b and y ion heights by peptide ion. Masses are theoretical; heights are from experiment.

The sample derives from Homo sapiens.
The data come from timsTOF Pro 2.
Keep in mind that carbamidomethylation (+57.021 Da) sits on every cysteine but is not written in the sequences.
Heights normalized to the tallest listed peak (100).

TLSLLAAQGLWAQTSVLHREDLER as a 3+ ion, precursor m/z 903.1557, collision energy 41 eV
302.171 44 b3
415.255 50 b4
417.246 5 y3
477.741 62 y7²⁺
528.339 43 b5
599.376 56 b6
670.413 49 b7
855.493 26 b9
870.445 59 y14²⁺
955.498 77 y16²⁺
968.578 52 b10
1019.527 52 y17²⁺
1055.045 100 y18²⁺
1090.564 64 y19²⁺
1147.106 52 y20²⁺
1247.164 56 y22²⁺

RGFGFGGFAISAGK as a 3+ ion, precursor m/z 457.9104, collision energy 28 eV
362.203 42 y4
418.220 58 b4
475.287 57 y5
546.325 37 y6
565.288 47 b5
679.331 100 b7
750.414 34 y8
826.399 32 b8
897.437 39 b9

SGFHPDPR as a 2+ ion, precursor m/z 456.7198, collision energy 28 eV
272.172 70 y2
429.188 44 b4
484.251 17 y4
526.241 17 b5
621.310 40 y5
641.268 100 b6

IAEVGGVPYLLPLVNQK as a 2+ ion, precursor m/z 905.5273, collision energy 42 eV
314.171 100 b3
413.239 95 b4
470.261 30 b5
527.282 68 b6
601.367 43 y5
626.351 50 b7
698.420 49 y6
723.404 33 b8
811.504 44 y7
886.467 33 b9
999.551 22 b10
1112.635 40 b11
1184.704 40 y10
1283.772 11 y11
1397.815 33 y13

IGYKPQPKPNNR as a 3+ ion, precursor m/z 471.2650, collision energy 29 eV
363.206 43 y6²⁺
475.762 100 y8²⁺
500.258 34 y4
539.809 60 y9²⁺
628.353 36 y5
649.852 26 y11²⁺
725.405 44 y6
950.517 41 y8

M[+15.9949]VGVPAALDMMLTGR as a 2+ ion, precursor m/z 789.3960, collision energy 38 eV
232.140 40 y2
247.111 40 b2
304.133 72 b3
403.201 72 b4
571.291 56 b6
577.313 47 y5
642.328 45 b7
755.412 33 b8
823.380 31 y7
936.464 45 y8
1007.501 60 y9
1175.591 100 y11
1331.681 47 y13

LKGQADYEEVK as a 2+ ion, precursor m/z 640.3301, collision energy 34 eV
667.330 100 y5
782.357 52 y6
853.394 67 y7
981.452 45 y8
1034.479 66 b9
1038.474 41 y9

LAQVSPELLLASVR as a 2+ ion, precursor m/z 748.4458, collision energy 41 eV
313.187 72 b3
361.219 58 y3
412.255 66 b4
432.257 68 y4
499.287 97 b5
545.341 66 y5
658.425 100 y6
771.509 57 y7
838.467 52 b8
900.551 55 y8
951.551 52 b9
997.604 78 y9
1084.636 60 y10
1135.672 26 b11
1183.704 80 y11
1311.763 59 y12

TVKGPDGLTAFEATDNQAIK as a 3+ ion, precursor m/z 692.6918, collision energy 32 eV
430.727 12 y8²⁺
435.240 86 b9²⁺
459.293 42 y4
470.759 70 b10²⁺
544.293 20 b11²⁺
568.783 100 y10²⁺
573.336 44 y5
598.320 30 b6
608.814 58 b12²⁺
644.333 40 b13²⁺
655.341 72 b7
688.362 51 y6
694.856 75 b14²⁺
768.425 43 b8
789.410 46 y7
860.447 96 y8
869.473 55 b9
940.510 35 b10
989.490 42 y9
1087.578 73 b11
1136.558 57 y10
1207.595 29 y11
1308.643 37 y12

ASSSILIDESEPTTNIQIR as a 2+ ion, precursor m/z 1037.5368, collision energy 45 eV
288.203 45 y2
333.140 48 b4
416.262 75 y3
446.225 50 b5
529.346 52 y4
559.309 51 b6
643.389 72 y5
672.393 70 b7
744.436 41 y6
787.420 65 b8
845.484 23 y7
916.462 33 b9
942.537 100 y8
1003.494 28 b10
1071.579 29 y9
1132.537 32 b11
1158.611 29 y10
1287.654 18 y11
1330.637 24 b13
1402.681 36 y12
1515.765 26 y13
1628.849 35 y14

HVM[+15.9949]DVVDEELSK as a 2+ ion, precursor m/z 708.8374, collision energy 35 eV
237.135 58 b2
499.197 100 b4
720.341 78 y6
812.361 46 b7
819.409 43 y7
918.478 31 y8
1180.540 69 y10

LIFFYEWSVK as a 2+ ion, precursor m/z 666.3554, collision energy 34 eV
227.175 94 b2
374.244 54 b3
519.293 55 y4
648.335 68 y5
811.398 54 y6
813.418 91 b6
958.467 58 y7
999.497 42 b7
1105.535 100 y8
1218.619 23 y9